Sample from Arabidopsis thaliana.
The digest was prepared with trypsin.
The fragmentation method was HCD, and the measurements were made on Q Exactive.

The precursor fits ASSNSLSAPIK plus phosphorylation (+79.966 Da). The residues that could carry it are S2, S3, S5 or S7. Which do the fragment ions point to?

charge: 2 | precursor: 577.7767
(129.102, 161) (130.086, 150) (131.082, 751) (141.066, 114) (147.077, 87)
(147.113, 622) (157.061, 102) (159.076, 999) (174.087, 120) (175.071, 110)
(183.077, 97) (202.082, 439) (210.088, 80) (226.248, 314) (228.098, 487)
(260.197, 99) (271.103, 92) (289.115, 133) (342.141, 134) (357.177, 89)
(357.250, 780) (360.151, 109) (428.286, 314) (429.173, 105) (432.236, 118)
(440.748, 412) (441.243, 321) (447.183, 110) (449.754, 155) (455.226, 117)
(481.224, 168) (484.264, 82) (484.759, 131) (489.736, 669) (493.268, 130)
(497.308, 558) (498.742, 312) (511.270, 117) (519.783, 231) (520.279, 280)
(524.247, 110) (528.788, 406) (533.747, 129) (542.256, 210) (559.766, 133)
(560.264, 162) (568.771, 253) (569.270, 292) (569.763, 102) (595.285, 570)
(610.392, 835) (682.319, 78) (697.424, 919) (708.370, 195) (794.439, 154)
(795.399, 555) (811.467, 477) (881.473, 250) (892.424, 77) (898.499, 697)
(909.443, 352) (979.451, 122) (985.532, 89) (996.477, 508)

A modification at S7 accounts for b(6) at 560.264, y(5) at 595.285 and y(6) at 708.370, whereas one at S5 does not. S7 accounts for y(5) at 595.285, y(7) at 795.399 and y(8) at 909.443, which S3 cannot do. There is a fit between b(2) at 159.076, y(5) at 595.285 and y(7) at 795.399 and S7, and none between b(2) at 159.076, y(5) at 595.285 and y(7) at 795.399 and S2. site: S7 | peptide: ASSNSLS[Phospho]APIK.

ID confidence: 0.99
What each peak is: 129.102 -> y(1)-H2O; 130.086 -> y(1)-NH3; 131.082 -> a(2); 141.066 -> b(2)-H2O; 147.077 -> int(SS-CO); 147.113 -> y(1); 157.061 -> int(SS-H2O); 159.076 -> b(2); 174.087 -> int(SN-CO); 175.071 -> int(SS); 202.082 -> int(SN); 228.098 -> b(3)-H2O; 260.197 -> y(2); 271.103 -> int(SSN-H2O); 289.115 -> int(SSN); 342.141 -> b(4)-H2O; 357.250 -> y(3); 360.151 -> b(4); 428.286 -> y(4); 429.173 -> b(5)-H2O; 447.183 -> b(5); 449.754 -> y(9)-H3PO4^2; 455.226 -> y(8)^2; 489.736 -> y(9)-H2O^2; 493.268 -> y(10)-H3PO4^2; 497.308 -> y(5)-H3PO4; 498.742 -> y(9)^2; 528.788 -> parent-H3PO4^2; 533.747 -> y(10)-NH3^2; 542.256 -> y(10)^2; 560.264 -> b(6); 568.771 -> parent-H2O^2; 569.270 -> parent-H2O^2 13C; 595.285 -> y(5); 610.392 -> y(6)-H3PO4; 697.424 -> y(7)-H3PO4; 708.370 -> y(6); 795.399 -> y(7); 811.467 -> y(8)-H3PO4; 892.424 -> y(8)-NH3; 898.499 -> y(9)-H3PO4; 909.443 -> y(8); 979.451 -> y(9)-NH3; 985.532 -> y(10)-H3PO4; 996.477 -> y(9)